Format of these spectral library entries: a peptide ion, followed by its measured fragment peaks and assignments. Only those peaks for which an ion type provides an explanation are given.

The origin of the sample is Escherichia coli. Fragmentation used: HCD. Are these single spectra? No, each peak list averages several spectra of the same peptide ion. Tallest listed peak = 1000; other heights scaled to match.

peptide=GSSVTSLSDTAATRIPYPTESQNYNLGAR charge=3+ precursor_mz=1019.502
    136.076; 125 <imm. Y>
    214.083; 219 <b3-18>
    285.157; 163 <internal NLG>
    303.173; 117 <y3>
    313.152; 182 <b4-18>
    414.198; 117 <b5-18>
    432.211; 102 <b5>
    530.308; 111 <y5>
    614.316; 110 <b7-18>
    675.328; 350 <y12(2+)>
    805.383; 141 <y14(2+)>
    990.513; 281 <y17(2+)>
    1013.502; 197 <precursor-18(3+)>
    1013.820; 158 <precursor-17(3+)>
    1022.495; 124 <y9>
    1026.024; 270 <y18(2+)>
    1061.540; 247 <b21(2+)>
    1112.062; 342 <y20(2+)>
    1169.582; 355 <y21(2+)>
    1213.095; 1000 <y22(2+)>
    1269.636; 335 <y23(2+)>
    1313.148; 524 <y24(2+)>
    1349.646; 249 <y12>
    1363.680; 563 <y25(2+)>
    1609.760; 165 <y14>
Probability correct: 0.99